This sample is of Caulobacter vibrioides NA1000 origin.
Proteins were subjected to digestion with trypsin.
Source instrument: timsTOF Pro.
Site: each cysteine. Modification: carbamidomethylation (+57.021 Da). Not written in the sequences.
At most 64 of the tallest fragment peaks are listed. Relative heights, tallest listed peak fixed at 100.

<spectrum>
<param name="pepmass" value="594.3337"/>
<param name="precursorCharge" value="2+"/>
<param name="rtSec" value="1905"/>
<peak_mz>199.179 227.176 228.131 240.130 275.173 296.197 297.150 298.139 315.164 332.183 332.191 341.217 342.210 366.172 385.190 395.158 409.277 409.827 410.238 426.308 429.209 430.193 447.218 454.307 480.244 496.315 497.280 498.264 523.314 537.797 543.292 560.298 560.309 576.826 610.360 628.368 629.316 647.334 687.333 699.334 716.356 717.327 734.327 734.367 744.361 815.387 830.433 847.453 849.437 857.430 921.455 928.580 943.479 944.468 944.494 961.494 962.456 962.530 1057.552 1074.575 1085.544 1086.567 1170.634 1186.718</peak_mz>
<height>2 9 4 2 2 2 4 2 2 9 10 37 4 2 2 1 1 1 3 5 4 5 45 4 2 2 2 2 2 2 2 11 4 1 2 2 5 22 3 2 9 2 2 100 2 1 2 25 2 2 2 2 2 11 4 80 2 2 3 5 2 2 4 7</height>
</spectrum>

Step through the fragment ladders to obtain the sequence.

The precursor has m/z 594.3337 and charge 2+, which gives a neutral mass of 1186.653 Da.

We read the y series from the C-terminus, starting from water plus a proton (19.018):
y2 275.173: +256.155 = a gap that may be K + Q (this step gives no order)
y3 332.191: +57.018 = G
y4 447.218: +115.027 = tentatively D
y5 560.309: +113.091 = L/I
y6 647.334: +87.025 = S
y7 734.367: +87.033 = S
y8 847.453: +113.086 = L/I
y9 961.494: +114.041 = N
y10 1074.575: +113.081 = L/I
Final y -> MH+: 113.09 = L/I

In the b series, reading runs from the N-terminus and begins at a proton (1.007):
b2 227.176: +226.169 = tentatively L/I + L/I
b3 341.217: +114.041 = N
b4 454.307: +113.090 = L/I
b6 628.368: +174.061 = tentatively S + S

What the steps support is LLNLSSL<115.027>G<256.155>; they leave the rest open. Each L may be isoleucine.

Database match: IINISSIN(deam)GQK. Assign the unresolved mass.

115.027: N(deam), 115.027 by calculation
256.155: QK, 256.154 by calculation
The whole peptide comes to 1186.656 Da, against 1186.653 measured.

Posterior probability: 99%
Matched peaks: {"275.173": "y2+", "332.191": "y3+", "447.218": "y4+", "560.309": "y5+", "647.334": "y6+", "734.367": "y7+", "847.453": "y8+", "961.494": "y9+", "1074.575": "y10+", "537.797": "y10++", "227.176": "b2+", "341.217": "b3+", "454.307": "b4+", "628.368": "b6+", "315.164": "y3-NH3+", "429.209": "y4-H2O+", "430.193": "y4-NH3+", "629.316": "y6-H2O+", "716.356": "y7-H2O+", "717.327": "y7-NH3+", "830.433": "y8-NH3+", "943.479": "y9-H2O+", "944.468": "y9-NH3+", "1057.552": "y10-NH3+", "523.314": "b5-H2O+", "610.360": "b6-H2O+", "199.179": "a2+", "426.308": "a4+"}